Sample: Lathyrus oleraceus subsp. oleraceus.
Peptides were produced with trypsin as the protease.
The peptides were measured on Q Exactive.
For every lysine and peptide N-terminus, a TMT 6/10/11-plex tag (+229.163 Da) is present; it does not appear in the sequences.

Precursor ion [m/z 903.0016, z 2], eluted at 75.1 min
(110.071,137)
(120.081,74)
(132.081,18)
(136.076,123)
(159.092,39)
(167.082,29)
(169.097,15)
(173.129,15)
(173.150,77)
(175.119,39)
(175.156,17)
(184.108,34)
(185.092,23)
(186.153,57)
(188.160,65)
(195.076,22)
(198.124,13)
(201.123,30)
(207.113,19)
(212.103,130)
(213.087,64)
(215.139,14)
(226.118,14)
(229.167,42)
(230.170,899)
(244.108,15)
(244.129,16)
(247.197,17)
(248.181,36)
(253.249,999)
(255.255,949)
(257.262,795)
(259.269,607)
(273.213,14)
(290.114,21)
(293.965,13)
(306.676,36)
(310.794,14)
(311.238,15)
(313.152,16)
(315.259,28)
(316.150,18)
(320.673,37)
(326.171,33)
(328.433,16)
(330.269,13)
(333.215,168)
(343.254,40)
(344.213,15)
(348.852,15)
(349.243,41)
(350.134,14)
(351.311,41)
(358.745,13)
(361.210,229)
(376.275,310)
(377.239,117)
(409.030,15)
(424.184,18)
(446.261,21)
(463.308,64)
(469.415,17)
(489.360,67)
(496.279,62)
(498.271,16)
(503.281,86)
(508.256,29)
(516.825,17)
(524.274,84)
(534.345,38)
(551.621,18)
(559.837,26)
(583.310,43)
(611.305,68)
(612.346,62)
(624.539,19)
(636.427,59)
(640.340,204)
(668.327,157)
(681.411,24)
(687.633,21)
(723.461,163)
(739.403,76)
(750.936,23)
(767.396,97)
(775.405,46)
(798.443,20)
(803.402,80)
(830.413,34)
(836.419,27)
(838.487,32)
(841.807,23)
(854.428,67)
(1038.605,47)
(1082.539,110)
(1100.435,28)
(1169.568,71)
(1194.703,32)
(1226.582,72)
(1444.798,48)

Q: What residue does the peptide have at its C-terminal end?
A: K, lysine.

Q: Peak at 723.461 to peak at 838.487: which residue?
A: It works out to 115.026, which fits aspartate (D) (residue mass 115.027).

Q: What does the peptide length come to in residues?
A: Number of residues: 12.

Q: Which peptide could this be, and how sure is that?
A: MYSGVSLDSFLK
Estimated probability: 99%
Lower-ranked matches: none close

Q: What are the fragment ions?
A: Imm-F = 120.081, Imm-Y = 136.076, internal-SGV-H2O = 226.118, tag ion = 230.170, internal-SGV = 244.129, internal-SLD = 316.150, a1 = 333.215, internal-DSF = 350.134, b1 = 361.210, y1 = 376.275, y2 = 489.360, a2 = 496.279, b2 = 524.274, a3 = 583.310, b3 = 611.305, y3 = 636.427, b4 = 668.327, y4 = 723.461, a5 = 739.403, b5 = 767.396, b6-H2O = 836.419, y5 = 838.487, b6 = 854.428, y7 = 1038.605, b8 = 1082.539, b9 = 1169.568, y9 = 1194.703, y11 = 1444.798

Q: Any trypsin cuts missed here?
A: Zero.

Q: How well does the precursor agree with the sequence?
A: With a calculated m/z of 902.9996, the error comes to +2.2 ppm.